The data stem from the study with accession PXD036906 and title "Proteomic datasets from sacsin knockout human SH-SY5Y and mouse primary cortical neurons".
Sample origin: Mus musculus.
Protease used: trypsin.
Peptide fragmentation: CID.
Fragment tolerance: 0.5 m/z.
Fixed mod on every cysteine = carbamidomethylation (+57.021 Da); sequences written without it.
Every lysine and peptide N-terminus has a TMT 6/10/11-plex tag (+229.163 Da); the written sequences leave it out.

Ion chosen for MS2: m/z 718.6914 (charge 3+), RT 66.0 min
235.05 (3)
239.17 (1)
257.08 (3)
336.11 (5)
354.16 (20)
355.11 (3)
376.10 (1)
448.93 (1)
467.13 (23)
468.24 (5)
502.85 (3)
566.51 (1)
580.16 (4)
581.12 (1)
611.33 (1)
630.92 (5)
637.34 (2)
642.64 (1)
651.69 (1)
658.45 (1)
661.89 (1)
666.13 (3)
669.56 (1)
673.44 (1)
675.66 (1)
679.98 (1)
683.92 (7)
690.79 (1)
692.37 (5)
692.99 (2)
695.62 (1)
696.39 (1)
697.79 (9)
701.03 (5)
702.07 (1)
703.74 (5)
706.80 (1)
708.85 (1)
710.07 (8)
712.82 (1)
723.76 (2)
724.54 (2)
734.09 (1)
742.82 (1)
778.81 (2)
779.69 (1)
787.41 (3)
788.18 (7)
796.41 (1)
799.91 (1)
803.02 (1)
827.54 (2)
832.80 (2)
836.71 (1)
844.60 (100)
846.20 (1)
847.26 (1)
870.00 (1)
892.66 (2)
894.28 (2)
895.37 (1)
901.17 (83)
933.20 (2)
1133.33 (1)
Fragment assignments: 257.08 y2 | 336.11 y3-H2O | 354.16 y3 | 355.11 y3 iso1 | 467.13 y4 | 468.24 y4 iso1 | 580.16 y5 | 581.12 y5 iso1 | 630.92 b9++ | 778.81 b11-H2O++ | 787.41 b5-H2O | 844.60 b12++ | 901.17 b13++
Proposed peptide: CQTDAQAQQWQLLPHT
Match probability: 0.99
Close rivals: -
Molecular formula: C90[13C]4H145N26[15N]O29S
Explained intensity: 70%
Bond coverage: 5 of 15
From protein: Polypeptide N-acetylgalactosaminyltransferase 16 (Galnt16, Q9JJ61)
Residues: 543-558
Measured neutral mass: 2153.052 Da